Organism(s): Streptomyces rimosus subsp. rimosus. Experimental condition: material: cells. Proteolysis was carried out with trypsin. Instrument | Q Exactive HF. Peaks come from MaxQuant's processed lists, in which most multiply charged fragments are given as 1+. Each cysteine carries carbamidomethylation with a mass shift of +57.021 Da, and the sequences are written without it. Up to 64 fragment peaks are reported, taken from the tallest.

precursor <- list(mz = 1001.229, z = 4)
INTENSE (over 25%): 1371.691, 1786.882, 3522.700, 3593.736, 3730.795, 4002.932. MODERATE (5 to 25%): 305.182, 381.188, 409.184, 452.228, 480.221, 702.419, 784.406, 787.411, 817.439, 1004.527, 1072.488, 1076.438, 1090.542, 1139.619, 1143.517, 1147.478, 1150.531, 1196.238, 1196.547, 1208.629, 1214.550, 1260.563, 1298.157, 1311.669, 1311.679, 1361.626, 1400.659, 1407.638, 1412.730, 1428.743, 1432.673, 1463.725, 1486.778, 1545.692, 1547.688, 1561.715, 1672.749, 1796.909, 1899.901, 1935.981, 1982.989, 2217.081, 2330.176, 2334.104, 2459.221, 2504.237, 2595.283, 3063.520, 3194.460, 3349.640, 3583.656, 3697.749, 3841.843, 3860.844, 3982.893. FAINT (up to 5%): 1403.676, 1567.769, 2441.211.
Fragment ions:
305.182: y3+
381.188: a4+
409.184: b4+
452.228: a5+
480.221: b5+
1076.438: b11+
1147.478: b12+
1208.629: y10+
1260.563: b13+
1298.157: y22++
1371.691: y23++
1407.638: b14+
1463.725: y25++
1567.769: y13+
1672.749: b16+
1899.901: b18+
2217.081: y19+
2330.176: y20+
2334.104: b22+
2441.211: y21-NH3+
2595.283: y22+
3063.520: y26+
3194.460: b29+
3522.700: y31+
3593.736: y32+
3697.749: b33+
3730.795: y33+
3841.843: y34-H2O+
Hits:
  AAEHAGDDATHAIFHQLNSSFITPFDREDIYNLASK - strong
Formula: C177H261N49O58
Explained intensity: 49%
Cleavages seen: 16 of 35
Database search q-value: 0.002
Protein: Pit accessory protein (SRIMR7_16815, A0ABY3Z185)
Protein's organism: Streptomyces rimosus
Precursor neutral mass: 4000.887 Da